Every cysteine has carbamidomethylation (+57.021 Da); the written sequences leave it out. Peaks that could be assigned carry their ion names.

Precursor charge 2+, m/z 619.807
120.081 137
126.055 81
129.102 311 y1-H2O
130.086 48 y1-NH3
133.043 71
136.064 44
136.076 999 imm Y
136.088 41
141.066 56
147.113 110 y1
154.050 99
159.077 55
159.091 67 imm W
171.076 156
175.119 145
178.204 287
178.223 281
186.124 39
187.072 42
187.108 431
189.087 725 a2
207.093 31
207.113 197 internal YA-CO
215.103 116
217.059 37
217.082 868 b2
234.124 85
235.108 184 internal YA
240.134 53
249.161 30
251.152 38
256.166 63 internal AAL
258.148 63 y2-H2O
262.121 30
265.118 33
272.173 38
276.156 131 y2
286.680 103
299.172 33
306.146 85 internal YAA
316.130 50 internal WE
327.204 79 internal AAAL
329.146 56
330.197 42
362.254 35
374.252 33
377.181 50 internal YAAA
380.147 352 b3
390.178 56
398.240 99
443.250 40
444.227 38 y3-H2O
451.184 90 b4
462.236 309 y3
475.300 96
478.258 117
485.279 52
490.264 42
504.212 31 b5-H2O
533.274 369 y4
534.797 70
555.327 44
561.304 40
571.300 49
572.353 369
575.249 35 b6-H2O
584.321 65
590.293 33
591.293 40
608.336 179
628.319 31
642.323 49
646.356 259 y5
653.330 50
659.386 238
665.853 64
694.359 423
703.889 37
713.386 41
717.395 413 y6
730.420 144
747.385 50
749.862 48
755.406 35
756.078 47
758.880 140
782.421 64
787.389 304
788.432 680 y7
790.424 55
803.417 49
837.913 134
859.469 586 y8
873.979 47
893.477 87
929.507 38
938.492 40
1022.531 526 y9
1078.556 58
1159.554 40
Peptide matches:
* SEYAAALAWEK [99%]
Theoretical neutral mass: 1237.5979 Da | Share of listed intensity explained: 54% | Cleavages seen: 9 of 10

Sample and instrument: Origin (species): Macaca mulatta. Sample details: material: depleted plasma; health: cortical injury of primary motor cortex; time: 14 days after injury (before second infusion). Enzyme used for proteolysis: trypsin. Tandem mass spectra were obtained on Orbitrap Fusion Lumos by means of HCD fragmentation.